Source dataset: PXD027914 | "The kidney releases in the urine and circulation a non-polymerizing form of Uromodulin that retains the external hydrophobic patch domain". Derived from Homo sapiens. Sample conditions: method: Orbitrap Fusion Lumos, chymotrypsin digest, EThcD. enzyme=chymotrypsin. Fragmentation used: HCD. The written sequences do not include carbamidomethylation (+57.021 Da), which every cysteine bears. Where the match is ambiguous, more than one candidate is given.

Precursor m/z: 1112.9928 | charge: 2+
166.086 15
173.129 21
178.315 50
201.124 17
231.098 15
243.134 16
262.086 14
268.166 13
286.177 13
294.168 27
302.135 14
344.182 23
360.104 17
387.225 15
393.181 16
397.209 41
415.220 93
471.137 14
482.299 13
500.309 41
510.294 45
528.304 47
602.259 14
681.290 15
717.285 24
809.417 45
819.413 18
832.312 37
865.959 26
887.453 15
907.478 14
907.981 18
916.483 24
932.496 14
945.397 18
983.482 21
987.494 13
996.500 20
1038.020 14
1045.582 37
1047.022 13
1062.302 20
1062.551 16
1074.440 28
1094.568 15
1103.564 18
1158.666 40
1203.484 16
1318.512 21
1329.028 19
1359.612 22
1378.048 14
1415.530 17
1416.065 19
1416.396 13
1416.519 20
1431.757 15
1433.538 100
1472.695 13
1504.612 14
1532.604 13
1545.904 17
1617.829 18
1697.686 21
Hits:
#1 LATEIPDFNQDDLEEDDVF [90%]
Modified residues: none | Share of listed intensity explained: 34% | Bond coverage: 7 of 18 | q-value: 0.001 | Source protein: Villin-1 (VIL1, P09327) | Location: 632-650 | Organism: Homo sapiens | Measured neutral mass: 2223.971 Da | Residues whose order the peaks leave open: L1-T3, P6-F8, N9-D12, E14-V18
Peak assignments: 415.220 [b4] | 528.304 [b5] | 510.294 [b5-H2O] | 397.209 [b4-H2O] | 500.309 [a5] | 717.285 [PDFNQD internal] | 344.182 [TEI internal] | 1359.612 [b12] | 983.482 [b9-H2O] | 1697.686 [y14] | 360.104 [EDD internal] | 387.225 [a4] | 166.086 [y1] | 887.453 [b8] | 302.135 [ATE internal] | 602.259 [PDFNQ internal] | 268.166 [b3-H2O] | 1472.695 [b13] | 286.177 [b3]